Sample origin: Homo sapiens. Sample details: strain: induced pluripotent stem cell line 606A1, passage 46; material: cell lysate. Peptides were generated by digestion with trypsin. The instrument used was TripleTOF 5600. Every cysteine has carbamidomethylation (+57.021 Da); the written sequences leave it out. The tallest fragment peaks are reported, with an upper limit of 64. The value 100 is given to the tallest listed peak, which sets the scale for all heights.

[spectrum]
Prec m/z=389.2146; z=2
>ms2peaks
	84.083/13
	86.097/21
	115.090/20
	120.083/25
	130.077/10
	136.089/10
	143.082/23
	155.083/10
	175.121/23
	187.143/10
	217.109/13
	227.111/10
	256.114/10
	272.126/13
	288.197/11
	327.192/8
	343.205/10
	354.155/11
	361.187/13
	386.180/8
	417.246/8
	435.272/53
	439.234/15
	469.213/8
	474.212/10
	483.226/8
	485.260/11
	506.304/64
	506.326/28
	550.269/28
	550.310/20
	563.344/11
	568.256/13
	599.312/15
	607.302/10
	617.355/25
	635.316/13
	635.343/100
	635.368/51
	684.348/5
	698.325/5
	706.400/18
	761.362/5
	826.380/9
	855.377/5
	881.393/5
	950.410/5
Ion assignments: 175.121: y1 +R | 288.197: y2 +L | 435.272: y3 +F | 506.304: y4 +A | 635.343: y5 +E | 706.400: y6 +A | 143.082: b2 +AA | 272.126: b3 +E | 86.097: L/I immonium | 120.083: F immonium
Sequence: AAEAFLR (confidence 0.99)
Modified residues: none
Formula: C35H56N10O10
Source protein: Ribosome biogenesis protein BMS1 homolog (BMS1, Q14692)